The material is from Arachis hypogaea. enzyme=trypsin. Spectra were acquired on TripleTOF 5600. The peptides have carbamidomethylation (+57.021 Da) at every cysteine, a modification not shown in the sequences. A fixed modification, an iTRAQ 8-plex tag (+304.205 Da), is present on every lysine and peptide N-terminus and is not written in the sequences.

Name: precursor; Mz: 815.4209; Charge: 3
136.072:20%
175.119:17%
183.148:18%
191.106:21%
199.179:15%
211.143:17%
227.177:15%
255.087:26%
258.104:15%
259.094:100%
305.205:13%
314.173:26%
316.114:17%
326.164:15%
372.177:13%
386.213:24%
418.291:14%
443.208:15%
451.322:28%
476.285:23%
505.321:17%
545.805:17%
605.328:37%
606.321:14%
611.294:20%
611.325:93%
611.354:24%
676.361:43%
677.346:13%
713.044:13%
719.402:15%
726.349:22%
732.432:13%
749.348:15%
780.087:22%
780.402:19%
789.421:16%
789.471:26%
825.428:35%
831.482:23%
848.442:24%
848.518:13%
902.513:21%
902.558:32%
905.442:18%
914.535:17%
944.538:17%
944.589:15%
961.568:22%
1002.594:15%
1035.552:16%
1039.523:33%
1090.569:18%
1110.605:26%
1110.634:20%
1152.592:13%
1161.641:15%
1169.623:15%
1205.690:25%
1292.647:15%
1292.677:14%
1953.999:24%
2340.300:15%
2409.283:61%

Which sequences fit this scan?
1. SIVDELEAMLDVVDPQPGGR - high, 99%

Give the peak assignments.
- 175.119: y1
- 314.173: int. LEA
- 372.177: int. ELE
- 386.213: y4
- 505.321: b2
- 611.325: y6
- 726.349: y7
- 825.428: y8
- 961.568: b6
- 1039.523: y10
- 1152.592: y11
- 1161.641: b8
- 1292.677: b9